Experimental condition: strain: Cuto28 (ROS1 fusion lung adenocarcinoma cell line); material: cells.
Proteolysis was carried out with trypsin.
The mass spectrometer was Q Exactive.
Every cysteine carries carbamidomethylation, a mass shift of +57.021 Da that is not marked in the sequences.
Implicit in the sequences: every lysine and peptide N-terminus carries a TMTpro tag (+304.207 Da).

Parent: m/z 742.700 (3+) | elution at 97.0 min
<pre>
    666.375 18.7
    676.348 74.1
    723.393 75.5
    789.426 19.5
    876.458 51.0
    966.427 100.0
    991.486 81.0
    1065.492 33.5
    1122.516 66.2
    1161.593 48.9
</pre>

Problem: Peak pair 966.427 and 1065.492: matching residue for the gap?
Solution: Gap: 99.065 | Match: valine (V) | Residue mass: 99.068

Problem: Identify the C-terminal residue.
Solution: R, arginine.

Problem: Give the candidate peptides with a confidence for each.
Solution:
* VDFGY[Phospho]VGIDSILEQMR (firm)

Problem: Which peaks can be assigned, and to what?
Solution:
  676.35 y_5
  789.43 y_6
  876.46 y_7
  991.49 y_8
  1161.59 y_10
  666.38 b_3
  723.39 b_4
  966.43 b_5
  1065.49 b_6
  1122.52 b_7

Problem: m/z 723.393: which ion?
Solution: mz=723.393; ion=b_4; description=the first 4 residues (VDFG), charge 1+